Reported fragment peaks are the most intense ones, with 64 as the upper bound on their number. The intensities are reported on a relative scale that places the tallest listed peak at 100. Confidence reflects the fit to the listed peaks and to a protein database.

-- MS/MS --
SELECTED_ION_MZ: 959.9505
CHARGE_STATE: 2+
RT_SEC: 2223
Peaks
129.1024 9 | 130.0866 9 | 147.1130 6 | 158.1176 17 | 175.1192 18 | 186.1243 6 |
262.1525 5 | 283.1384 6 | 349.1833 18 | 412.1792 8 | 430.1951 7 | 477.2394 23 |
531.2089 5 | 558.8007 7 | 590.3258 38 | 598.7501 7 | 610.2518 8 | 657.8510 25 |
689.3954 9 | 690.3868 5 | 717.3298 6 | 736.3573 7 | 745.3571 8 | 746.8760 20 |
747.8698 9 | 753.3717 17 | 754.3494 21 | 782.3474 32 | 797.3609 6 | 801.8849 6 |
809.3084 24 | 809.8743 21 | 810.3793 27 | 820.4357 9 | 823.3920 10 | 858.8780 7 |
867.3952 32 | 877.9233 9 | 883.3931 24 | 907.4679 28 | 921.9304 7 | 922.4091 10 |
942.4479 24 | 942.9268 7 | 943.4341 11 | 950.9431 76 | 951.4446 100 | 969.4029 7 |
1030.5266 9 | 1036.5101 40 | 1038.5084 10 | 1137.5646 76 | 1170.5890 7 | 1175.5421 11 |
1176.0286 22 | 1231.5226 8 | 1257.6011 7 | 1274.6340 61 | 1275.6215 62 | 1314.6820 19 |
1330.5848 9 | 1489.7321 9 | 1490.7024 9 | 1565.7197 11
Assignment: GKDESQHTESMVLQSSR
ID confidence: 99%
Mods: none
Elemental formula: C76H127N25O31S
Mass error: +0.7 ppm
Intensity explained: 56%
Fragment ions:
175.1192: y1
186.1243: b2
262.1525: y2
283.1384: b3-H2O
349.1833: y3
412.1792: b4-H2O
430.1951: b4
477.2394: y4
590.3258: y5
689.3954: y6
736.3573: y13-H2O++
745.3571: y13++
754.3494: a7
782.3474: b7
809.8743: y14++
810.3793: y14++ M+1
820.4357: y7
858.8780: y15-NH3++
867.3952: y15++
883.3931: b8
907.4679: y8
950.9431: prec-H2O++
951.4446: prec-NH3++
1036.5101: y9
1137.5646: y10
1257.6011: y11-NH3

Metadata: The material is from Homo sapiens. Sample conditions: run type: fraction series; strain: HEK293; material: cells; dose: 250 µg peptide; fraction: 04. The digest was prepared with trypsin. MS2 fragmentation method: HCD.